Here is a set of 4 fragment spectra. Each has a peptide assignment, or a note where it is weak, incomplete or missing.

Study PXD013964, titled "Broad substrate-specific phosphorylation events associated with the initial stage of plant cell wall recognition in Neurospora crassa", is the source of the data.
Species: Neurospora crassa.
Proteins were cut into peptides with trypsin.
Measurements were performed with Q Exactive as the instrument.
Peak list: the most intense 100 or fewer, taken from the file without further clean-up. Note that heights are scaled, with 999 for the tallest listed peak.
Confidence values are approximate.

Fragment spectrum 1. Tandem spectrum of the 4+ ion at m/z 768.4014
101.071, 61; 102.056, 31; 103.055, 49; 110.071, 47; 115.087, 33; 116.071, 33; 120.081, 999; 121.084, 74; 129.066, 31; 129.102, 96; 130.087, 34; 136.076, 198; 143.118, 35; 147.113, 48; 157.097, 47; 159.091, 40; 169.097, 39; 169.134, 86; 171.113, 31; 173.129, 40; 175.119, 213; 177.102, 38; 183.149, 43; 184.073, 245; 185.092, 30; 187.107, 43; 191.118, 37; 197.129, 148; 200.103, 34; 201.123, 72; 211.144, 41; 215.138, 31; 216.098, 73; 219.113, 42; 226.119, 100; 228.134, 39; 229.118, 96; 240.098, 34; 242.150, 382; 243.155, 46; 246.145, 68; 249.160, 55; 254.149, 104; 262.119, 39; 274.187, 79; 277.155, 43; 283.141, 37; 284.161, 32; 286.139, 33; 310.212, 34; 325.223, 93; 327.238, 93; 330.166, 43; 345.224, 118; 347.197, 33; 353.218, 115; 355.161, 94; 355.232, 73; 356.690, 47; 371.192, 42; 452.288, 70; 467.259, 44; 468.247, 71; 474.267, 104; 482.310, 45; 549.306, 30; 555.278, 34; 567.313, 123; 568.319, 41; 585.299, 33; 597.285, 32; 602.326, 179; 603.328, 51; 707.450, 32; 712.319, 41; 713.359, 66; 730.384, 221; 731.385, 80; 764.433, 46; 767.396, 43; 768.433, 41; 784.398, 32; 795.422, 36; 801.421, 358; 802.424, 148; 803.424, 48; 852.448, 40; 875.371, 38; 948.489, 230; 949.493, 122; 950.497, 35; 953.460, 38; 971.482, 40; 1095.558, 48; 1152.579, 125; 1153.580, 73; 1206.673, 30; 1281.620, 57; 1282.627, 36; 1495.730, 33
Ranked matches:
#1 QILPGVPVPEVVGVSC(cam)C(cam)SQFAVSRETVR, 45%
#2 other, 55%
Annotation:
  175.119 y1 +R
  274.187 y2 +V
  971.482 y17++
  242.150 b2 +QI
  355.232 b3 +L
  452.288 b4 +P
  730.384 y6-NH3
  101.071 a1
  327.238 a3
  254.149 int PGV
  330.166 int ETV
  353.218 int GVPV
  102.056 imm(E)
  120.081 imm(F)
  121.084 imm(F) 13C
  243.155 b2 13C
  731.385 y6-NH3 13C

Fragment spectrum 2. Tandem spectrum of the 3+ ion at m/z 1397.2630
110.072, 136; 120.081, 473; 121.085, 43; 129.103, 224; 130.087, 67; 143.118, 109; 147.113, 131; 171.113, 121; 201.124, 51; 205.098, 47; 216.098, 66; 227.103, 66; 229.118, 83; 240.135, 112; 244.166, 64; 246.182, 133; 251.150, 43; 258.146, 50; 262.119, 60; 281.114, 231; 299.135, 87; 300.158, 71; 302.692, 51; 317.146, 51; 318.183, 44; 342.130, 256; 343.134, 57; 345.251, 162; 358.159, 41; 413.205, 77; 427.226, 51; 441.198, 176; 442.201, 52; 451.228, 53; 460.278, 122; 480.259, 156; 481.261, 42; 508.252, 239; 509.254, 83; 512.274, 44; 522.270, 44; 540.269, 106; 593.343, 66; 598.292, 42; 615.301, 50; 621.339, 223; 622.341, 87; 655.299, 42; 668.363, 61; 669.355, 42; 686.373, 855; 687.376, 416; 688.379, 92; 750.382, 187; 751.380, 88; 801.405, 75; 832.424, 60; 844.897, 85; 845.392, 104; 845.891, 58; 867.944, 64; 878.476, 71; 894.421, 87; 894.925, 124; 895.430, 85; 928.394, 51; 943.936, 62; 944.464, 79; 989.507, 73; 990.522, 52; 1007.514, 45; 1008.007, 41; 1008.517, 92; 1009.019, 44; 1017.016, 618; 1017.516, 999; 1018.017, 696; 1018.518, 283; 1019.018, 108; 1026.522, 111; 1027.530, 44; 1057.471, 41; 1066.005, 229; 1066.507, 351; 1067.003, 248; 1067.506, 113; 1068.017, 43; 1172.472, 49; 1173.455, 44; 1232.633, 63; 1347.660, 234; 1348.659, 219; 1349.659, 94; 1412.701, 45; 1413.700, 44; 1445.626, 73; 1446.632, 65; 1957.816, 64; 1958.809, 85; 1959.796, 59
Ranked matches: no reliable match

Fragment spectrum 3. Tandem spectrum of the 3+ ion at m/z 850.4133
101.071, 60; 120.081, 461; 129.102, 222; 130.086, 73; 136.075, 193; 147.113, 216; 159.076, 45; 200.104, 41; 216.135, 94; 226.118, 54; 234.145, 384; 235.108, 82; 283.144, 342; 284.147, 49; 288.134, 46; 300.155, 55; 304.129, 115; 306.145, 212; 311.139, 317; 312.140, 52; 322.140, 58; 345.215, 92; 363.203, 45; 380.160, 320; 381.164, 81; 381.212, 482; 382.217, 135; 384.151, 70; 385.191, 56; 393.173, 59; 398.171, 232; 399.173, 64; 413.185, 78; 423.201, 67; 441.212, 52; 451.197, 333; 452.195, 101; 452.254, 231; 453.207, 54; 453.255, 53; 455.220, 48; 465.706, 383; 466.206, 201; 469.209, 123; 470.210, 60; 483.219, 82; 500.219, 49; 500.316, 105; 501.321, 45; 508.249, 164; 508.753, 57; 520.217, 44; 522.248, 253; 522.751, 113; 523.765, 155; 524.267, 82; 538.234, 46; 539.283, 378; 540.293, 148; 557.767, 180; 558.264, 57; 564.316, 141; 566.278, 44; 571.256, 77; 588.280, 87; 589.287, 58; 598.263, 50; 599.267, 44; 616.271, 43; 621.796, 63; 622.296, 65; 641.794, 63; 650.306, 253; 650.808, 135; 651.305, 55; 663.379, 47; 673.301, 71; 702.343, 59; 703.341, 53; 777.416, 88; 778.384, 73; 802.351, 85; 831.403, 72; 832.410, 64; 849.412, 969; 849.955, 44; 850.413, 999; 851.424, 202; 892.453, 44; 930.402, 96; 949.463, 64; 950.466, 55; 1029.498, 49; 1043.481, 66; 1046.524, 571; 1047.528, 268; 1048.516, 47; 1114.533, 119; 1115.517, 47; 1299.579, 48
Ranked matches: not identified

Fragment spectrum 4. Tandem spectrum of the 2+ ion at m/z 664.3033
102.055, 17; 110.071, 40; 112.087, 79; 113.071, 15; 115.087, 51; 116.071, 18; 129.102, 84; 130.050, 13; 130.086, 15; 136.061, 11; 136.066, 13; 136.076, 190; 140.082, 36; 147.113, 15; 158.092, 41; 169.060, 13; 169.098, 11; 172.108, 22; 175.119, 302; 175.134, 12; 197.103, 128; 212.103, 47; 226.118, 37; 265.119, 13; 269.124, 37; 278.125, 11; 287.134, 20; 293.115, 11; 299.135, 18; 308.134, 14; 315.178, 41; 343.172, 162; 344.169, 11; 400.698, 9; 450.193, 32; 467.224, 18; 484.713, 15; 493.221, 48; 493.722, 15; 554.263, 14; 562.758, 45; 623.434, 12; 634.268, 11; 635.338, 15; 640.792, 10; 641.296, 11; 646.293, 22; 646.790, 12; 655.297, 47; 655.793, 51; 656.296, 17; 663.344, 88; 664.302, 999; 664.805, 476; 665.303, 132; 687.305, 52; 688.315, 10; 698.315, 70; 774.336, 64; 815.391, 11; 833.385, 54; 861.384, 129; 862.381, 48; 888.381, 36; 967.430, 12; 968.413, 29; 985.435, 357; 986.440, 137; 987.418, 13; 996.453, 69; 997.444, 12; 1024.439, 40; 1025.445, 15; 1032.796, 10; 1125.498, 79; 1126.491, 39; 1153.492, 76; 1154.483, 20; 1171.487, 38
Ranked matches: unidentified